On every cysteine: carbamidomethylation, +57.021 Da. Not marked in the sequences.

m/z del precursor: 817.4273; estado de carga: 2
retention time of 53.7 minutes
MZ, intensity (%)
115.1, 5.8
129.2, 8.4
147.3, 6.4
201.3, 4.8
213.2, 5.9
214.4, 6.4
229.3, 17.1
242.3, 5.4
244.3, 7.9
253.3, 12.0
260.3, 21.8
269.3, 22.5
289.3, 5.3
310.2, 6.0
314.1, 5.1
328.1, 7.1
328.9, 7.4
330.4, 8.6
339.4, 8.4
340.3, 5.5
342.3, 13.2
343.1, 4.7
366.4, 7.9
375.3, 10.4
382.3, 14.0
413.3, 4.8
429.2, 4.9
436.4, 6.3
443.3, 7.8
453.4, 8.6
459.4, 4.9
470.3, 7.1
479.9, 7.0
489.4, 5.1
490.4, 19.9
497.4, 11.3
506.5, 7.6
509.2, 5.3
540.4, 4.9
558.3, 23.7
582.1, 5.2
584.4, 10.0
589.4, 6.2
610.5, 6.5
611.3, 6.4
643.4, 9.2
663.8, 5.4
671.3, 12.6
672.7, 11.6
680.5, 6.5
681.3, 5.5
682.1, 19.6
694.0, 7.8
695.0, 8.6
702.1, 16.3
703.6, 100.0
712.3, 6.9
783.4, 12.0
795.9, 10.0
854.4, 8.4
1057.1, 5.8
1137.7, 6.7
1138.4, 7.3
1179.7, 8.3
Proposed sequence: LDPK(+43.01)IAVAAQNCYK, highly likely, 90%
Formula: C71H116N20O22S; Calculated monoisotopic mass: 1632.8294 Da; Precursor error: +6.5 ppm; Explained intensity: 32%; Backbone bonds with an ion: 10 of 13; Measured neutral mass: 1632.840 Da
Identified fragments:
m/z 129.2: y1-18
m/z 147.3: y1
m/z 201.3: a2
m/z 229.3: b2
m/z 310.2: y2
m/z 470.3: y3
m/z 497.4: b4
m/z 584.4: y4
m/z 610.5: b5
m/z 703.6: y12(2+)
m/z 712.3: y5
m/z 783.4: y6
m/z 854.4: y7
m/z 1137.7: y10

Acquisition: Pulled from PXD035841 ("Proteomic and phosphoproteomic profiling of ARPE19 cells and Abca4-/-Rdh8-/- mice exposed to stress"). Species in the dataset: Homo sapiens and Mus musculus. Recorded for this sample: genotype: Abca4-/-Rdh8-/- double knockout; material: retina. For digestion, trypsin was used. Mass spectrometer: Orbitrap Fusion Lumos. Fragmentation method: HCD. Low-resolution MS/MS; allow 0.5 m/z on fragment masses.